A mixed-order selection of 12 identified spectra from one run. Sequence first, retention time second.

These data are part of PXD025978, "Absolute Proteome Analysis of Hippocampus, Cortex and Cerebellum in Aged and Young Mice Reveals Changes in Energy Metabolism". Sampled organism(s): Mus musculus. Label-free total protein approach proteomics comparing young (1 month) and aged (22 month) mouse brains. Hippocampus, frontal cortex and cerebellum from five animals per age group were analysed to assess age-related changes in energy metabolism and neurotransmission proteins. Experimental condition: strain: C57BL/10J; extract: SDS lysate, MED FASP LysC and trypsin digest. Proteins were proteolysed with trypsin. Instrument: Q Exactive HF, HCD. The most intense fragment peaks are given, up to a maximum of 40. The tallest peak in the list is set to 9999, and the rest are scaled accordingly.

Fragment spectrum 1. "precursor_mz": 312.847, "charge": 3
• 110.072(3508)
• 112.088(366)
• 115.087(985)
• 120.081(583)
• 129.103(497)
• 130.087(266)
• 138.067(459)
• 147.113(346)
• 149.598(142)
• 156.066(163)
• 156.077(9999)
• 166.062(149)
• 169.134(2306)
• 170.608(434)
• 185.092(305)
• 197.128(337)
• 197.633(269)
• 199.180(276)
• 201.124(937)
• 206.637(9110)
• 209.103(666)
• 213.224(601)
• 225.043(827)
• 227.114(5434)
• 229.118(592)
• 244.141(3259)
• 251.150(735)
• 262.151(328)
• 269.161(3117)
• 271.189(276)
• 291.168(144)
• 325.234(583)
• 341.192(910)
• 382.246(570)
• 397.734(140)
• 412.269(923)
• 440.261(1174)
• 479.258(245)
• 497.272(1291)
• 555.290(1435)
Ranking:
#1 SRPVDILH [99%]
Interpreted peaks:
imm H 110.072
imm R-NH3 112.088
y1-H2O 138.067
y1 156.077
int(PV-CO) 169.134
int(PV) 197.128
int(DI-CO) 201.124
b2-NH3 227.114
int(DI) 229.118
b2 244.141
y2-H2O 251.150
y2 269.161
b3 341.192
y3 382.246
a4 412.269
b4 440.261
y4-H2O 479.258
y4 497.272
b5 555.290
Eluted at 40.1 min

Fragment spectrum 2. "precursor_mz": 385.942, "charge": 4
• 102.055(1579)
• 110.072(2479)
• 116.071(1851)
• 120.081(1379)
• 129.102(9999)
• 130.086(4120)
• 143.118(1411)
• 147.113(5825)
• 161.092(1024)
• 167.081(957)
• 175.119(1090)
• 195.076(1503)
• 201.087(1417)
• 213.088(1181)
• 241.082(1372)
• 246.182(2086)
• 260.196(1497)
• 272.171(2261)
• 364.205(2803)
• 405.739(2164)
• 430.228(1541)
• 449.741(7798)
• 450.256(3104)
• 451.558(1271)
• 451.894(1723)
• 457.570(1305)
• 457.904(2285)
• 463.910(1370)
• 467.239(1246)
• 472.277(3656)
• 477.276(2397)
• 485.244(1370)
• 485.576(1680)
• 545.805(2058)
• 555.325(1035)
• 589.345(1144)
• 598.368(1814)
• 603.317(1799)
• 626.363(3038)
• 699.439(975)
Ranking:
#1 STM[Oxidation]DHARHGFLPR [99%]
Interpreted peaks:
imm H 110.072
imm F 120.081
a2 161.092
y1 175.119
y2 272.171
y9^3+ 364.205
y11^3+ 451.558
y11^3+ iso1 451.894
y8^2+ 477.276
y12^3+ 485.244
y12^3+ iso1 485.576
y9^2+ 545.805
y5 589.345
y10^2+ 603.317
Eluted at 23.7 min

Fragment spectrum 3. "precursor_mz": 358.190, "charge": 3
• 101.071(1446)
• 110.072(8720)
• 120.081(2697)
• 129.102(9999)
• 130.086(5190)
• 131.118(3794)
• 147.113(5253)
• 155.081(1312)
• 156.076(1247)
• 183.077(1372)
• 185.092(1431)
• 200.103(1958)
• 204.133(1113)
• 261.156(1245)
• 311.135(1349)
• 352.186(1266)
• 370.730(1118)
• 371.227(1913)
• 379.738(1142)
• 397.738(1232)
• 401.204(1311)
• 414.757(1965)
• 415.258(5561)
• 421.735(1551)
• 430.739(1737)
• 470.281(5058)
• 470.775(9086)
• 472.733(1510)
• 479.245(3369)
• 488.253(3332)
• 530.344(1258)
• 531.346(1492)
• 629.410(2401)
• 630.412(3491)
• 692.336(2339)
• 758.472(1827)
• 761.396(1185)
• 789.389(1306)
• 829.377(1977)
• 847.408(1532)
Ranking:
#1 PDTGRYVHK [98%]
Interpreted peaks:
imm H 110.072
y1-H2O 129.102
y1-NH3 130.086
y1 147.113
a2 185.092
precursor-H2O^3+ 352.186
y7-H2O^2+ 421.735
y7^2+ 430.739
y8-H2O^2+ 479.245
y8^2+ 488.253
a7 761.396
b7 789.389
Eluted at 33.8 min

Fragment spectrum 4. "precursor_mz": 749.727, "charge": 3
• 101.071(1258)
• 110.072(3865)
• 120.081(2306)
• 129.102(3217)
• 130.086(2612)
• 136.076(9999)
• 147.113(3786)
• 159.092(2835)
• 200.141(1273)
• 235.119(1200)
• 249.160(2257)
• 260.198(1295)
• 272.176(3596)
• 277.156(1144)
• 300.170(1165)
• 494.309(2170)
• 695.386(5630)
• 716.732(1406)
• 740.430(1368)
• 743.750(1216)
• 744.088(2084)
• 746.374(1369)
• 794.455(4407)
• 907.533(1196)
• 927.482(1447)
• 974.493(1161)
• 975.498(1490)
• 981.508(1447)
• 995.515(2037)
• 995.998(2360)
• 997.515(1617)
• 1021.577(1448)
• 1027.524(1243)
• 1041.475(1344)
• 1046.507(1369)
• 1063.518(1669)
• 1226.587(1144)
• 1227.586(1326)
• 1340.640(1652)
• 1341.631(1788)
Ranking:
#1 WILEHPESAYNLVNSPHLK [99%]
Interpreted peaks:
imm H 110.072
y1-H2O 129.102
y1-NH3 130.086
imm Y 136.076
y1 147.113
imm W 159.092
int(HP) 235.119
y2 260.198
a2 272.176
b2 300.170
y4 494.309
y6 695.386
y7 794.455
y8 907.533
y17^2+ 974.493
y9 1021.577
b9 1063.518
b10 1226.587
b10 iso1 1227.586
b11 1340.640
Eluted at 80.2 min

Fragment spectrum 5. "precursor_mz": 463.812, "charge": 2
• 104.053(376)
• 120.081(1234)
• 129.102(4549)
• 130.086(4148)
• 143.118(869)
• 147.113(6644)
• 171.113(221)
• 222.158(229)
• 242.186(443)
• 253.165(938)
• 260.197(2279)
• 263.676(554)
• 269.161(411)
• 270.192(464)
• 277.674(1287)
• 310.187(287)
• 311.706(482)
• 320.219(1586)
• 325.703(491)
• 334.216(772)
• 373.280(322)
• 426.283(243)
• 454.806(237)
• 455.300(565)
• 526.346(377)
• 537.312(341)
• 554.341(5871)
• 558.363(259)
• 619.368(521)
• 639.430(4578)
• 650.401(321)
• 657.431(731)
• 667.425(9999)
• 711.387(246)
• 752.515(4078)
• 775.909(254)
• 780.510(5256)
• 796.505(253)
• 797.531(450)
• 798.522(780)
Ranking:
#1 LRVGQLLK [99%]
Interpreted peaks:
y1-H2O 129.102
y1-NH3 130.086
y1 147.113
y2-H2O 242.186
b2-NH3 253.165
y2 260.197
b5-NH3^2+ 269.161
b2 270.192
b5^2+ 277.674
b6-NH3^2+ 325.703
b6^2+ 334.216
y3 373.280
b4 426.283
precursor-H2O^2+ 454.806
precursor-NH3^2+ 455.300
a5 526.346
b5-NH3 537.312
b5 554.341
y5 558.363
a6 639.430
b6-NH3 650.401
y6 657.431
b6 667.425
a7 752.515
b7 780.510
y7-NH3 796.505
Eluted at 72.9 min

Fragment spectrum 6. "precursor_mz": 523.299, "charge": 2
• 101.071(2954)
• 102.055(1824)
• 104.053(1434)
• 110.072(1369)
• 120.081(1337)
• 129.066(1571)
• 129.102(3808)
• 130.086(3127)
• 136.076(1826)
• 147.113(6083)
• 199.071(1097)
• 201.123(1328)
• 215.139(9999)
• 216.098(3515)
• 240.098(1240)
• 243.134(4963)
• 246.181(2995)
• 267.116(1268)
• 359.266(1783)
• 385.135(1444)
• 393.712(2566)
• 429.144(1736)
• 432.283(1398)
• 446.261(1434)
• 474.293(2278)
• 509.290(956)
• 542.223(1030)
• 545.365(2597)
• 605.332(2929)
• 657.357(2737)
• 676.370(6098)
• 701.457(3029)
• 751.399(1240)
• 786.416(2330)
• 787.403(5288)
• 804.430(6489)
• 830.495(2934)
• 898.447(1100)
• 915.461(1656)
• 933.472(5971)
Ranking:
#1 TNEGVLSVVK [99%]
Interpreted peaks:
imm E 102.055
y1-H2O 129.102
y1-NH3 130.086
y1 147.113
b2-NH3 199.071
b2 216.098
y2 246.181
b4-NH3 385.135
y4 432.283
y5 545.365
y7 701.457
y8 830.495
Eluted at 57.4 min

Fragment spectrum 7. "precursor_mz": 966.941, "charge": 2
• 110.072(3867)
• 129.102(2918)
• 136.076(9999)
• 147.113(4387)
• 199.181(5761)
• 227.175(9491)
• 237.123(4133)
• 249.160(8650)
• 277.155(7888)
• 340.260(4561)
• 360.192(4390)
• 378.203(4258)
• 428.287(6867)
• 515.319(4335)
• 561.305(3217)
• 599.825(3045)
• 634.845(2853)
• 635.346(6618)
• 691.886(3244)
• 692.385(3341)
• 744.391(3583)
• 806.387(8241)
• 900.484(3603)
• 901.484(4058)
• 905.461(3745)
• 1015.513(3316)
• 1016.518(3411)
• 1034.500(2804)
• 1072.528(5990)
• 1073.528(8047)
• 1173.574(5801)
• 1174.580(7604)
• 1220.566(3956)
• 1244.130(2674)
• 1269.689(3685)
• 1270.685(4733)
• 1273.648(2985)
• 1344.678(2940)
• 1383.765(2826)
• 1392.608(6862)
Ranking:
#1 YLTYGDGEEVGGMWVEK [99%]
Interpreted peaks:
y1-H2O 129.102
imm Y 136.076
y1 147.113
a2 249.160
b2 277.155
b3-H2O 360.192
b3 378.203
y4 561.305
y7 806.387
y8 905.461
y9 1034.500
y11 1220.566
y13 1392.608
Eluted at 84.0 min

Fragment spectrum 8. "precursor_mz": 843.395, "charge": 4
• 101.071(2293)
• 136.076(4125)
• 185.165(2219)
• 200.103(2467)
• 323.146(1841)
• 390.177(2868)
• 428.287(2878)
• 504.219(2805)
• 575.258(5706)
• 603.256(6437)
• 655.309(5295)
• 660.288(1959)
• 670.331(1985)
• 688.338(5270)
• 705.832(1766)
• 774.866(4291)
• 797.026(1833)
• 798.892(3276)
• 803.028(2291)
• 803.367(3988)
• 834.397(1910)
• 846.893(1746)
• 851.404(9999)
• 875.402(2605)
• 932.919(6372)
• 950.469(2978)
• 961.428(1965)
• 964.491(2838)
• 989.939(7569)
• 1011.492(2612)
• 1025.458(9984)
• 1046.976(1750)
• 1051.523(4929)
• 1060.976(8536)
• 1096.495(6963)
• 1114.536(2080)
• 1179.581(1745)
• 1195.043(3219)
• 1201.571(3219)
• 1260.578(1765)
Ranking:
#1 RAEMN[Deamidated]GLAAQGRYEGSGDGGAAAQSLYIANHAY [95%]
Interpreted peaks:
imm Q 101.071
imm Y 136.076
int(AQ) 200.103
int(ANH) 323.146
y3 390.177
y4 504.219
y5 575.258
b5 603.256
y6 688.338
b14^2+ 774.866
b25^3+ 803.028
b25^3+ iso1 803.367
b16^2+ 846.893
y7 851.404
b17^2+ 875.402
b18^2+ 932.919
b19^2+ 961.428
y8 964.491
b20^2+ 989.939
b21^2+ 1025.458
y9 1051.523
b22^2+ 1060.976
b23^2+ 1096.495
y10 1179.581
b25-H2O^2+ 1195.043
b26^2+ 1260.578
Eluted at 73.0 min

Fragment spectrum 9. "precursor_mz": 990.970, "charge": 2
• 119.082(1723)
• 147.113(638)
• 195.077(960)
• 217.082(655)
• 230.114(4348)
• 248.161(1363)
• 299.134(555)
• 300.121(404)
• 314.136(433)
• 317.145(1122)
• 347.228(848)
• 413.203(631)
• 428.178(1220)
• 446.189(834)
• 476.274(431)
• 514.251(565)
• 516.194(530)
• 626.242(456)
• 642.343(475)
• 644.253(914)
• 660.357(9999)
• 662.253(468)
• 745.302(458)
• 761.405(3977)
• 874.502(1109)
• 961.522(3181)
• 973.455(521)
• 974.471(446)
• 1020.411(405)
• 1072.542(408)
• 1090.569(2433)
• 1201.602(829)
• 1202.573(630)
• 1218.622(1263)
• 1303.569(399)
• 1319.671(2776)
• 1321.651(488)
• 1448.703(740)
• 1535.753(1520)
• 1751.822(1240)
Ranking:
#1 TQSESETQESLTPSEVTK [99%]
Interpreted peaks:
y1 147.113
int(SE) 217.082
b2 230.114
y2 248.161
b3-H2O 299.134
b3-NH3 300.121
int(PSE) 314.136
b3 317.145
y3 347.228
int(PSEV) 413.203
b4-H2O 428.178
b4 446.189
y4 476.274
int(PSEVT) 514.251
b5-NH3 516.194
y6-H2O 642.343
b6-H2O 644.253
y6 660.357
b7-H2O 745.302
y7 761.405
y9 961.522
b9 1020.411
y10 1090.569
y11-NH3 1201.602
y11 1218.622
b12-H2O 1303.569
y12 1319.671
y13 1448.703
y14 1535.753
y16 1751.822
Eluted at 46.8 min

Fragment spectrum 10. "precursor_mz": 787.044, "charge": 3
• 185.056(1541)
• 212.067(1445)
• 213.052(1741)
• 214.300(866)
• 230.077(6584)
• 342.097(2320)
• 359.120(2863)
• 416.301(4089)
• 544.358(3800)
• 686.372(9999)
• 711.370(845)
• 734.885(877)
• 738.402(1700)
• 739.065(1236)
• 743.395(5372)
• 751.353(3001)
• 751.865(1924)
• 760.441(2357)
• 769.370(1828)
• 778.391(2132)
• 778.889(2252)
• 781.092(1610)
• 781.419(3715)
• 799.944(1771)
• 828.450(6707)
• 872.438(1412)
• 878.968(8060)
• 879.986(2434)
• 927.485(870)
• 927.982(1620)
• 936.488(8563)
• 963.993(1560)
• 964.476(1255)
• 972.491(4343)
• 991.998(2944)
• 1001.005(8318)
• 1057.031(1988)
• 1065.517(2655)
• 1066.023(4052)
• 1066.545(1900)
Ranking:
#1 DNEEDTGLNPGRDSVTN[Deamidated]QIRK [95%]
Interpreted peaks:
b2-H2O 212.067
b2-NH3 213.052
b2 230.077
b3-NH3 342.097
b3 359.120
y3 416.301
y4 544.358
y12^2+ 686.372
y13-NH3^2+ 734.885
y13^2+ 743.395
y6 760.441
y14^2+ 799.944
y15^2+ 828.450
y16^2+ 878.968
y17-H2O^2+ 927.485
y17-NH3^2+ 927.982
y17^2+ 936.488
y18-H2O^2+ 991.998
y18^2+ 1001.005
y19-NH3^2+ 1057.031
y19^2+ 1065.517
y19^2+ iso1 1066.023
Eluted at 42.3 min

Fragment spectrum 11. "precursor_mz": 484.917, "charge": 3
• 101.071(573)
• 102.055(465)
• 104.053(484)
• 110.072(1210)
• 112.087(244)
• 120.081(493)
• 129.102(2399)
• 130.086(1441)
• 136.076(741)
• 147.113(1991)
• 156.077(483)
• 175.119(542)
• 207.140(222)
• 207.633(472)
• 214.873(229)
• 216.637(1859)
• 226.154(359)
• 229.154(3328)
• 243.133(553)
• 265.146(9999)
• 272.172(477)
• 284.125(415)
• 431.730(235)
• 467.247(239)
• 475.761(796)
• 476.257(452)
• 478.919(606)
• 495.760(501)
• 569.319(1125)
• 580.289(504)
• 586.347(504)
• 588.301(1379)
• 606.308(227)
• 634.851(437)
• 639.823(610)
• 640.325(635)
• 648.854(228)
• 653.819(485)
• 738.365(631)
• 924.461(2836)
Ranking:
#1 TRRN[Deamidated]SVFQQGMK [98%]
Interpreted peaks:
imm Q 101.071
imm M 104.053
imm R-NH3 112.087
imm F 120.081
y1-H2O 129.102
y1-NH3 130.086
y1 147.113
b3^2+ 207.633
b4^2+ 265.146
b7^2+ 431.730
precursor-H2O^3+ 478.919
b8^2+ 495.760
b10^2+ 588.301
b11^2+ 653.819
y6 738.365
y8 924.461
Eluted at 25.6 min

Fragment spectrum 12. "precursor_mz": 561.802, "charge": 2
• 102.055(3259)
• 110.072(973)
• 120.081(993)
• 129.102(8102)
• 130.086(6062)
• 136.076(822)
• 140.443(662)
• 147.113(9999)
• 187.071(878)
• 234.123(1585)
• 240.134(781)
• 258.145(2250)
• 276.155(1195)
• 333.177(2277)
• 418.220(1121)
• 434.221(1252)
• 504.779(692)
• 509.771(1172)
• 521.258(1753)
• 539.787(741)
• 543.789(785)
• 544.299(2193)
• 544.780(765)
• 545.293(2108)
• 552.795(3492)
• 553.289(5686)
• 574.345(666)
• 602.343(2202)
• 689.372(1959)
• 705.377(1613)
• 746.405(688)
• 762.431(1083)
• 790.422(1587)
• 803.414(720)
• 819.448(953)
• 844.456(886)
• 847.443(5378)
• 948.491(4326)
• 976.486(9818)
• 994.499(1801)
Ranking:
#1 NFRALSTGEK [99%]
Interpreted peaks:
imm E 102.055
imm F 120.081
y1-H2O 129.102
y1-NH3 130.086
y1 147.113
int(GE) 187.071
a2 234.123
y2-H2O 258.145
y2 276.155
y3 333.177
b3 418.220
y4 434.221
y9^2+ 504.779
y5 521.258
precursor-H2O^2+ 552.795
precursor-NH3^2+ 553.289
a5 574.345
b5 602.343
b6 689.372
y7 705.377
a7 762.431
b7 790.422
a8 819.448
y8-NH3 844.456
b8 847.443
a9 948.491
b9 976.486
Eluted at 38.1 min